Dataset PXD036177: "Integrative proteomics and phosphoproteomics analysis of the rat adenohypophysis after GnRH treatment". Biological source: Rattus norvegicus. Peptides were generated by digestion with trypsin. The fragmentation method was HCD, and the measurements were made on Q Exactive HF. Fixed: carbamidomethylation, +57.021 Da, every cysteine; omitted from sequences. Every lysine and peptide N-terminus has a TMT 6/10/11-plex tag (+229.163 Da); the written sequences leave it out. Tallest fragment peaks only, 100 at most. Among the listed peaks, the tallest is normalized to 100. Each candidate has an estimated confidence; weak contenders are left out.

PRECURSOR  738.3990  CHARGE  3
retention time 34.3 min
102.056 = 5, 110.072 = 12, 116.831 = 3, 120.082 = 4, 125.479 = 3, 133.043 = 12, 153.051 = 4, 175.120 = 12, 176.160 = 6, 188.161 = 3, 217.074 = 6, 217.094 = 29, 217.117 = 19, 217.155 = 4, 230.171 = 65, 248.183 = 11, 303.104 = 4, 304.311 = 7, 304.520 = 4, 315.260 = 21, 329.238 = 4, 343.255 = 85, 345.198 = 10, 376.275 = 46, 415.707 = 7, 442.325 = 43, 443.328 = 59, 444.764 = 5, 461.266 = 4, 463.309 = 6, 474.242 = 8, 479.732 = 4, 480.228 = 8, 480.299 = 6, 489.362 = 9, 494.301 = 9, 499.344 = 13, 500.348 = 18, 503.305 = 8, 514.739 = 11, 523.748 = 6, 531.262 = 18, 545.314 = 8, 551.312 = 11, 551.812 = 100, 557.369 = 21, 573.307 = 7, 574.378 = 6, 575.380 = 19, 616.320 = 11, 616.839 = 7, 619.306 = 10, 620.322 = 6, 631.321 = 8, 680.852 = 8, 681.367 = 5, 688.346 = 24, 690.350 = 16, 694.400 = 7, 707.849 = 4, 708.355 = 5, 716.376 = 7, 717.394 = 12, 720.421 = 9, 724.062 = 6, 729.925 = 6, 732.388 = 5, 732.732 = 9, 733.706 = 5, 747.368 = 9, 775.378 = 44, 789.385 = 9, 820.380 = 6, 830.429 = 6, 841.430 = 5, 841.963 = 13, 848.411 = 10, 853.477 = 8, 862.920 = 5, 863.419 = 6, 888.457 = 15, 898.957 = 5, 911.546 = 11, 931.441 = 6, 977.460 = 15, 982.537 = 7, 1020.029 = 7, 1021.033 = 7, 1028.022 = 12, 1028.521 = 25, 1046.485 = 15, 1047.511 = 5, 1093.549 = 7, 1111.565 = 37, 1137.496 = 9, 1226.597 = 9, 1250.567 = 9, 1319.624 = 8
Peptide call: DADKVN[+0.9840]EEGCFIK
Confidence: 99%
Mods: deamidation on N6; Elemental formula: C88[13C]12H160N19[15N]3O31S; Monoisotopic mass: 2212.1654 Da; Intensity explained: 31%; Cleavages seen: 10 of 12; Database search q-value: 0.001; Protein's organism: Rattus norvegicus; Order not shown by the fragments: A2-D3, G9-C10
Interpreted peaks:
551.812: b6++
230.171: tag ion
376.275: y1
1111.565: y7
531.262: b3
841.963: y10++
133.043: Imm-C(cam)
345.198: b1
789.385: b10++
494.301: b5++
1226.597: y8
732.732: precursor-NH3+++
489.362: y2
853.477: y5
680.852: b8++
982.537: y6
1093.549: y7-H2O
863.419: b11++ M+1
732.388: precursor-H2O+++
862.920: b11++
102.056: Imm-E
444.764: b4++
120.082: Imm-F